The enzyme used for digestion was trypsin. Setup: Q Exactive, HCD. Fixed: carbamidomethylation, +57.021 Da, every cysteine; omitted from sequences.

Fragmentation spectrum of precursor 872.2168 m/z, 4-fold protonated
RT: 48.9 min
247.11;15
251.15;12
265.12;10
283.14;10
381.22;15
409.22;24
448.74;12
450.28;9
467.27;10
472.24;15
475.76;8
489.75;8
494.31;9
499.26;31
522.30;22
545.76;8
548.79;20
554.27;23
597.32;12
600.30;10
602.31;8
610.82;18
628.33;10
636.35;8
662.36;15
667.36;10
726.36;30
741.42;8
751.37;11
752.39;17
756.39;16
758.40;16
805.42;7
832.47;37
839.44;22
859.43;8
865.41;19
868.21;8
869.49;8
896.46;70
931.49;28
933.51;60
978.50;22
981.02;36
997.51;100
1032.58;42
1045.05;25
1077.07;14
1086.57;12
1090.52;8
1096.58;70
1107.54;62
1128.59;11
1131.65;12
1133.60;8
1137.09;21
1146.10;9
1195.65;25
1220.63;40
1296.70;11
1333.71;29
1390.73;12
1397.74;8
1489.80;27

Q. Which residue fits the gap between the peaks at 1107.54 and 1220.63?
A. Peak-to-peak difference 113.09; matches leucine or isoleucine (L/I), residue mass 113.08.

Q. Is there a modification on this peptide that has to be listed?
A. Yes, list oxidation on M28.

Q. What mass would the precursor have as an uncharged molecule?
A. From (m/z − 1.00728) × 4 we get 3484.838 Da.

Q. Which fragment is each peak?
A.
- y3 +FRK, 450.28
- y4 +M[Oxidation], 597.32
- y5 +E, 726.36
- y6 +I, 839.44
- y7 +G, 896.46
- y7^2, 448.74
- y8 +T, 997.51
- y8^2, 499.26
- y9 +V, 1096.58
- y9^2, 548.79
- y10 +V, 1195.65
- y11 +T, 1296.70
- y12 +T, 1397.74
- y19^2, 1077.07
- y20^2 +L, 1133.60
- b4, 409.22
- b5 +L, 522.30
- b6 +N, 636.35
- b7 +D, 751.37
- b8 +N, 865.41
- b9 +L, 978.50
- b9^2, 489.75
- b10 +E, 1107.54
- b10^2, 554.27
- b11 +I, 1220.63
- b11^2, 610.82
- b12 +L, 1333.71
- b12^2, 667.36
- b13 +G, 1390.73
- b14 +V, 1489.80
- b17^2 +KED, 931.49
- b18^2 +V, 981.02
- b19^2 +Q, 1045.05
- b21^2 +TT, 1146.10
- y5-CH4SO, 662.36
- y7-CH4SO, 832.47
- y8-CH4SO, 933.51
- y9-CH4SO, 1032.58
- y10-CH4SO, 1131.65
- b10-NH3, 1090.52
- b10-NH3^2, 545.76
- b11-NH3^2, 602.31
- b20-H2O^2, 1086.57
- b21-H2O^2, 1137.09
- a4, 381.22
- a5, 494.31
- int(LH), 251.15
- int(VKED), 472.24

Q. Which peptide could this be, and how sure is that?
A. GTLHLNDNLEILGVKEDVQTTVVTGIEM[Oxidation]FRK (99%)

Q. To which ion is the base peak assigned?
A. That peak, m/z 997.51, is y8: the last 8 residues (TGIEMFRK), charge 1+.